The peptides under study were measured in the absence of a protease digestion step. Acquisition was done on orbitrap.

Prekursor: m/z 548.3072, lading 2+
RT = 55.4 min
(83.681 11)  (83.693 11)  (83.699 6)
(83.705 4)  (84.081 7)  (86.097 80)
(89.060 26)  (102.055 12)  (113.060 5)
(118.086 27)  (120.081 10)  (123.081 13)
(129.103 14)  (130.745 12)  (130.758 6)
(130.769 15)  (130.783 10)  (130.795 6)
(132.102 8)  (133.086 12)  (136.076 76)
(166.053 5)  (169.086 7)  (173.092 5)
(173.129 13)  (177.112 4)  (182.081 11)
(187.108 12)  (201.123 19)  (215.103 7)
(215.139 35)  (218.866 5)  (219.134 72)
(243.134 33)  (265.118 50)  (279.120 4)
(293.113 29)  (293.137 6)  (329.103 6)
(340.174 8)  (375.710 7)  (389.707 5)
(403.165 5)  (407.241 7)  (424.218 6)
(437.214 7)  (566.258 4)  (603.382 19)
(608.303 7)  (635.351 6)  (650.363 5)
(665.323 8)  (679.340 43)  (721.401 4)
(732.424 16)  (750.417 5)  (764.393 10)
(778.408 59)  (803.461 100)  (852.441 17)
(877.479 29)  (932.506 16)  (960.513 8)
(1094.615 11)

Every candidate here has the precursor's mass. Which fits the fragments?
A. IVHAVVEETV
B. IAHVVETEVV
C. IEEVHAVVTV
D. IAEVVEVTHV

Candidate C.

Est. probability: 0.99
Annotation: 86.097 [immonium L/I]; 102.055 [immonium E]; 118.086 [y1]; 201.123 [y2-H2O]; 215.139 [a2]; 219.134 [y2]; 243.134 [b2]; 340.174 [b6++]; 389.707 [b7++]; 407.241 [internal VHAV]; 437.214 [internal EVHA]; 608.303 [b5]; 679.340 [b6]; 750.417 [a7]; 778.408 [b7]; 877.479 [b8]; 960.513 [b9-H2O]